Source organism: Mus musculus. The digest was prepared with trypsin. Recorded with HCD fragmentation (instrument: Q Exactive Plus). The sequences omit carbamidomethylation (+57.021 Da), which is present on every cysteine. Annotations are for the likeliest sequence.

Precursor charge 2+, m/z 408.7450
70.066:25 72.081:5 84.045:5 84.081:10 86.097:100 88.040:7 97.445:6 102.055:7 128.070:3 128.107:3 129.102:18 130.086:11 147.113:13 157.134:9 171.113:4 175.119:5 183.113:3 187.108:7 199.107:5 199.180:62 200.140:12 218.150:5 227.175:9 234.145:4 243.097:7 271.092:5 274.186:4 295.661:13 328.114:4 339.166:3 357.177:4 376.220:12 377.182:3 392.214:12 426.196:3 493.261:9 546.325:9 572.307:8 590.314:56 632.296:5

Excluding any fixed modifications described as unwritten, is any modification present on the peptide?
No, none to report.

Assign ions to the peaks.
y1+ 147.11; y2+ 234.15; y4+ 392.21; y5+ 493.26; y6+ 590.31; y6++ 295.66; b2+ 227.18; y1-H2O+ 129.10; y1-NH3+ 130.09; y6-H2O+ 572.31; a2+ 199.18; int. PT-CO 171.11; int. PT 199.11; int. PTSA 357.18; immonium P 70.07; immonium K-NH3 84.08; immonium L/I 86.10

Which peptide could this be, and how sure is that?
IIPTSASK - 0.99

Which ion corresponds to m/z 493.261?
mz=493.261; ion=y5+; description=the last 5 residues (TSASK), charge 1+

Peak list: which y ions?
y1, y2, y4, y5 and y6.